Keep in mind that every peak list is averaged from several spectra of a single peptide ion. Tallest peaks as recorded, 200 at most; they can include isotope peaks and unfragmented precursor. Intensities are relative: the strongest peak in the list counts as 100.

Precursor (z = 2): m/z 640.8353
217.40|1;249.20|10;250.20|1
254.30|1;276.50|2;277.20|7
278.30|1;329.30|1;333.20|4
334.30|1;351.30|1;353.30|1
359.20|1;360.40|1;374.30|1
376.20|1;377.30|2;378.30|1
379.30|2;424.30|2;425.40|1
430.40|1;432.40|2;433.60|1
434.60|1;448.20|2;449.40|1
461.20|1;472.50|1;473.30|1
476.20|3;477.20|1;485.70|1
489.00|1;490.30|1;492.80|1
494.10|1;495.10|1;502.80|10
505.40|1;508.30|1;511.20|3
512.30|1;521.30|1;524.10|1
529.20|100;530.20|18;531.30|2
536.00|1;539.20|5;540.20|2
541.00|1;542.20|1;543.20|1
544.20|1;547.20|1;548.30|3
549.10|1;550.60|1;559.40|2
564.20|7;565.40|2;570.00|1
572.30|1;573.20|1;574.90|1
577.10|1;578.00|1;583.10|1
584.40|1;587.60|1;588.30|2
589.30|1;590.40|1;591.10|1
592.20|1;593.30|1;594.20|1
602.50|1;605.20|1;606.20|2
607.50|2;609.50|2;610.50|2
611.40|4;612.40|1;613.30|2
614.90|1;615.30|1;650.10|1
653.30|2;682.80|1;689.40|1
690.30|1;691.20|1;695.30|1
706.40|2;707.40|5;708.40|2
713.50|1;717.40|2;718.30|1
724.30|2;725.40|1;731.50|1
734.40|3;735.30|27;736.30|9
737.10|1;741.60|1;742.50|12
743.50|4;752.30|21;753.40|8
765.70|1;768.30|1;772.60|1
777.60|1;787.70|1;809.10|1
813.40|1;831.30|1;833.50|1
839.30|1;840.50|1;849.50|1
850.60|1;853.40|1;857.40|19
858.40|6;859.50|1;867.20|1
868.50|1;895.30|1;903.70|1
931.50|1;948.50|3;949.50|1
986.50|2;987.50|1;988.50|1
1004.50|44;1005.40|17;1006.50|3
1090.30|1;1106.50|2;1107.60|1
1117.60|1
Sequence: YLFDNVPVGTR
ID confidence: confident
Runners-up: none
Modified residues: none
Chemical formula: C59H89N15O17
Calculated monoisotopic mass: 1279.6561 Da
Matched intensity: 68%
Protein's organism: Escherichia coli
Peaks accounted for: a2 at 249.20 | b2 at 277.20 | y3 at 333.20 | y4 at 432.40 | y9++ at 502.80 | y5 at 529.20 | y5 isotope at 530.20 | b4 at 539.20 | b4 isotope at 540.20 | y10++ at 559.40 | y6-NH3 at 611.40 | y6-NH3 isotope at 612.40 | b6-H2O at 734.40 | b6-NH3 at 735.30 | b6-NH3 isotope at 736.30 | y7 at 742.50 | y7 isotope at 743.50 | b6 at 752.30 | b6 isotope at 753.40 | y8 at 857.40 | y8 isotope at 858.40 | b8 at 948.50 | b8 isotope at 949.50 | y9 at 1004.50

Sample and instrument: Sample organism: Escherichia coli. Ions fragmented via CID. Expect fragment mass errors of up to 0.5 m/z.